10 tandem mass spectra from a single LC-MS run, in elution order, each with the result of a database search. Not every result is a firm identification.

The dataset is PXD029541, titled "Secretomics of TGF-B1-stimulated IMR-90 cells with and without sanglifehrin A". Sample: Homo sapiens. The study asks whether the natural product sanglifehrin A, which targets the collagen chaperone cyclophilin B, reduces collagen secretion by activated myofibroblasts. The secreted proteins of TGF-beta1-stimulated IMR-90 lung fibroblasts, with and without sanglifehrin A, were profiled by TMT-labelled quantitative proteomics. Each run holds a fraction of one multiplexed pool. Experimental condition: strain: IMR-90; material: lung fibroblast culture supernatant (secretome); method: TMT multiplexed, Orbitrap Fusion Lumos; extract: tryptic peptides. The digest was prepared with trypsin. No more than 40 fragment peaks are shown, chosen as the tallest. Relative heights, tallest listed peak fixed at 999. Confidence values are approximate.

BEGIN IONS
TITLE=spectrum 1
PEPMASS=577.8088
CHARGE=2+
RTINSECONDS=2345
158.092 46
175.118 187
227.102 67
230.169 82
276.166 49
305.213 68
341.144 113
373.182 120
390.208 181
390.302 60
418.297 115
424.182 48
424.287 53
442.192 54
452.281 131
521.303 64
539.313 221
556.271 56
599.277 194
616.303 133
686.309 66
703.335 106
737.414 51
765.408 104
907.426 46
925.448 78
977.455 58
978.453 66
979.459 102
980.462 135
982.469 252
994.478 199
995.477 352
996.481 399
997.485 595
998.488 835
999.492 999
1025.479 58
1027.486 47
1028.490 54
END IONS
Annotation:
mz,ion
158.092,y1-NH3
175.118,y1
276.166,y2
305.213,cleaved tag
341.144,int PEN
373.182,y3-NH3
390.208,y3
424.287,a1
442.192,int PENT
452.281,b1
521.303,b2-H2O
539.313,b2
599.277,y5-NH3
616.303,y5
686.309,y6-NH3
703.335,y6
737.414,a4
765.408,b4
Match: (+304.21)-FSPENTR
Chance of being right: 99%

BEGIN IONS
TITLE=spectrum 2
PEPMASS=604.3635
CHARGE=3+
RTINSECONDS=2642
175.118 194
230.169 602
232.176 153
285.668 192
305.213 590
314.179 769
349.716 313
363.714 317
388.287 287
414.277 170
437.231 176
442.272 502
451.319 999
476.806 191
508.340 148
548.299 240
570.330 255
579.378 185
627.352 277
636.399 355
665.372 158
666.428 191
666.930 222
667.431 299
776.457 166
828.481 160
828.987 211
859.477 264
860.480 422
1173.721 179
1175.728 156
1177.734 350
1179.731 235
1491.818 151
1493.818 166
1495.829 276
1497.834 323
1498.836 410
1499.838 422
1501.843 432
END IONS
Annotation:
mz,ion
175.118,y1
305.213,cleaved tag
476.806,b3^2+
665.372,y6
859.477,y8
Match: (+304.21)-K(+304.21)SQPPPPQPAR
Chance of being right: 90%

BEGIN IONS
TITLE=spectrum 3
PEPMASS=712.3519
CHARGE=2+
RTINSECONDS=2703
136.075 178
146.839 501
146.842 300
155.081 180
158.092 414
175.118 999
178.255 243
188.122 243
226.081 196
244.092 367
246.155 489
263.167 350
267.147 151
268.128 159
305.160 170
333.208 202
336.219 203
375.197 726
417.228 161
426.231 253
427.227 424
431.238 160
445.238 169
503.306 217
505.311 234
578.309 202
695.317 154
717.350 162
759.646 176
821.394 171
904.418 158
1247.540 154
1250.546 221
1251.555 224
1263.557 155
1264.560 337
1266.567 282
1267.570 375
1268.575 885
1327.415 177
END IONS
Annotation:
mz,ion
158.092,y1-NH3
175.118,y1
246.155,y2
375.197,y3
578.309,b3
717.350,y6
821.394,b5
Match: (+304.21)-GSEENLDEAR
Chance of being right: 90%

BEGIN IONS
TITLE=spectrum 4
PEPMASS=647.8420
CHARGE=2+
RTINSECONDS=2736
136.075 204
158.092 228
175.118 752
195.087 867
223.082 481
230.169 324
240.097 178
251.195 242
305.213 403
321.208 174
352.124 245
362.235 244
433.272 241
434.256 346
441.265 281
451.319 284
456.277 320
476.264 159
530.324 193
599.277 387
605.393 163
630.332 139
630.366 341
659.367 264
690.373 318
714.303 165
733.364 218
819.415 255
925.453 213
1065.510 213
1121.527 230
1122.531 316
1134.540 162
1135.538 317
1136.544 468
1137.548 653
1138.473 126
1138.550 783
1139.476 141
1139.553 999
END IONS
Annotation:
mz,ion
158.092,y1-NH3
175.118,y1
305.213,cleaved tag
433.272,b1
476.264,y4
690.373,b3
733.364,y6
819.415,b4
Match: (+304.21)-QEQEVAMR
Chance of being right: 75%

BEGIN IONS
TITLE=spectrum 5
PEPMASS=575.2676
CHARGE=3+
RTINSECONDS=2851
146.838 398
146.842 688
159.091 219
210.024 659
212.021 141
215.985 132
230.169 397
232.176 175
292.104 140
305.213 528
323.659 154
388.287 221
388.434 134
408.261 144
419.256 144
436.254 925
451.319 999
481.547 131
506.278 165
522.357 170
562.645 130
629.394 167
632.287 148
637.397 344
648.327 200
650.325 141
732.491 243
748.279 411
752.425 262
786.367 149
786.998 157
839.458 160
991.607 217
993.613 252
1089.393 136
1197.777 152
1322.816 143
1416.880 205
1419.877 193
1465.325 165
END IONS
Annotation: no ion series assigned
Match: no confident match

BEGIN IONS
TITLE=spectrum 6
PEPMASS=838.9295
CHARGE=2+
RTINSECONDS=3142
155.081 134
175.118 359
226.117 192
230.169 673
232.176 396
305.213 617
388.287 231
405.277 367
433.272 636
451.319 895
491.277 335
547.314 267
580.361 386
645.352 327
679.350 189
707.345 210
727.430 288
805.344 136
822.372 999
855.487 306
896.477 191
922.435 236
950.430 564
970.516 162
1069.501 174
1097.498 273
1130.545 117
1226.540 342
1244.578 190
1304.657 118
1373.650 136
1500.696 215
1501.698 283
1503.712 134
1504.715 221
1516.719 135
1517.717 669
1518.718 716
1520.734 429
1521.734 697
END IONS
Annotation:
mz,ion
305.213,cleaved tag
405.277,a1
433.272,b1
451.319,y1
547.314,b2
580.361,y2
679.350,a3
707.345,b3
727.430,y3
805.344,b4-NH3
822.372,b4
855.487,y4
922.435,a5
950.430,b5
970.516,y5
1069.501,a6
1097.498,b6
1130.545,y6
1226.540,b7
1244.578,y7
Match: (+304.21)-QNC(+57.02)DQFEK(+304.21)
Chance of being right: 99%

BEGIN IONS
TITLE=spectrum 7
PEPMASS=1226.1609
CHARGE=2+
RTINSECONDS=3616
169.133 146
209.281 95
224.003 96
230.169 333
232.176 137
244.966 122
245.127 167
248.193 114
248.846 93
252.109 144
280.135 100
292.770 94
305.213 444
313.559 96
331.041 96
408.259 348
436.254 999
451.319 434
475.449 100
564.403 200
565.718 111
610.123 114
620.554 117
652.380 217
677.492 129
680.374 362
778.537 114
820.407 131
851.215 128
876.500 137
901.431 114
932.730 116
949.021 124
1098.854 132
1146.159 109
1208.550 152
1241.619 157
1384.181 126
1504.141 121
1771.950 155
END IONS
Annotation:
mz,ion
245.127,int PF
252.109,int NH
305.213,cleaved tag
408.259,a1
436.254,b1
451.319,y1
564.403,y2
652.380,a3
677.492,y3
680.374,b3
778.537,y4
876.500,b5
1771.950,y14
Match: (+304.21)-MPFPVNHGASSEDTLLK(+304.21)
Chance of being right: 90%

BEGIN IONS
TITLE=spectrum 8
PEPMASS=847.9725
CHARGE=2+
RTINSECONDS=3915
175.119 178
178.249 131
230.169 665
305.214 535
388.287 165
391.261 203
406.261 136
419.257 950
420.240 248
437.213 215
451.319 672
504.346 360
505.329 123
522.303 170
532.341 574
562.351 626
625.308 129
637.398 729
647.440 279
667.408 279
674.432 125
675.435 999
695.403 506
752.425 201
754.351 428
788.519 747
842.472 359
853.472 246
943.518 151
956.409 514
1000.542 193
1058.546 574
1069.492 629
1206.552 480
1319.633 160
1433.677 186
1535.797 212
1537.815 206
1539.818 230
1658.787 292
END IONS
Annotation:
mz,ion
305.214,cleaved tag
391.261,a1
419.257,b1
451.319,y1
504.346,a2
532.341,b2
637.398,y2
667.408,a3
695.403,b3
752.425,y3
842.472,b4
853.472,y4
943.518,b5
1000.542,y5
1058.546,b6
Match: (+304.21)-NLYFTDWK(+304.21)
Chance of being right: 99%

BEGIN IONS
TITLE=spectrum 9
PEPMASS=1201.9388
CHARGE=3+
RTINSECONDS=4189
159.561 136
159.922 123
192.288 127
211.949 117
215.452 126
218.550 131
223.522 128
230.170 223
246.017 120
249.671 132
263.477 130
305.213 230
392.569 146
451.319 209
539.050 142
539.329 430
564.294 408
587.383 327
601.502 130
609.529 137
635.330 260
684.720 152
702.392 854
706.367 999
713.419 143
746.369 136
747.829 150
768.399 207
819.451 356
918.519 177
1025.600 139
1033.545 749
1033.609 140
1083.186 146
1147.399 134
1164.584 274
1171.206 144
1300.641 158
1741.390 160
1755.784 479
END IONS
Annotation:
mz,ion
305.213,cleaved tag
539.329,y5
564.294,b3
587.383,int PGK(+304.21)
635.330,b4
702.392,y6
706.367,b5
819.451,b6
918.519,b7
1033.545,b8
1164.584,b9
Match: (+304.21)-SGDAAIVDMVPGK(+304.21)PMC(+57.02)VESFSDYPPLGR
Chance of being right: 90%

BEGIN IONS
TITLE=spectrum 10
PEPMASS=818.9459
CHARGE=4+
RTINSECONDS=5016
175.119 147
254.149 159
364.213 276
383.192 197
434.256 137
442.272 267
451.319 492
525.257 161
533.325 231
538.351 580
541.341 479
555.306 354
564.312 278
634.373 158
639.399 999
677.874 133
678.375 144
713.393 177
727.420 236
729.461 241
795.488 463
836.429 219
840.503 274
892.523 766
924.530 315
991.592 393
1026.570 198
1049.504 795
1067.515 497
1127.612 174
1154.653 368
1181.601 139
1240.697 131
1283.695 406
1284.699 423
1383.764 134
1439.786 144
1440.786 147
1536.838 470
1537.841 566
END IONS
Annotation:
mz,ion
175.119,y1
254.149,int PGV
383.192,int PGVE
434.256,b1
533.325,b2
634.373,b3
729.461,y6
836.429,b5
892.523,y7
991.592,y8
1049.504,b8-H2O
1067.515,b8
1154.653,y9
1283.695,y10
1284.699,y10 isotope
1439.786,y12
1440.786,y12 isotope
1536.838,y13
1537.841,y13 isotope
Match: (+304.21)-EVTSDSGSIVVSGLTPGVEYVYTIQVLR
Chance of being right: 90%